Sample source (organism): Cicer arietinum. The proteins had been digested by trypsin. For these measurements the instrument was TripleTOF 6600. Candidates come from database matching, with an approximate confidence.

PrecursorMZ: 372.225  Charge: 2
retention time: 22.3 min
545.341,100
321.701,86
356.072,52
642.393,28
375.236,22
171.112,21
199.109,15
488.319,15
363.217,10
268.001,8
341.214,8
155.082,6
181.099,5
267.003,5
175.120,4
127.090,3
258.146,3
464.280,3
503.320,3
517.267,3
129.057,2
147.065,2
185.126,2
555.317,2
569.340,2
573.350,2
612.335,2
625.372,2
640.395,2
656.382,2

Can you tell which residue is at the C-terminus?
R, that is, arginine.

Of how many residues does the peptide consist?
It has 7 residues.

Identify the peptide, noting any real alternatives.
TPGLSLR
P(correct): 98%
Other candidates: none close

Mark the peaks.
{"155.082": "internal-PG", "171.112": "a2", "175.120": "y1", "181.099": "b2-H2O", "199.109": "b2", "258.146": "internal-GLS", "321.701": "y6²⁺", "363.217": "precursor-H2O²⁺", "375.236": "y3", "488.319": "y4", "545.341": "y5", "569.340": "b6", "625.372": "y6-NH3", "642.393": "y6"}

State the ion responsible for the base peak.
The peak at m/z 545.341 is assigned to y5, which represents the last 5 residues (GLSLR), charge 1+.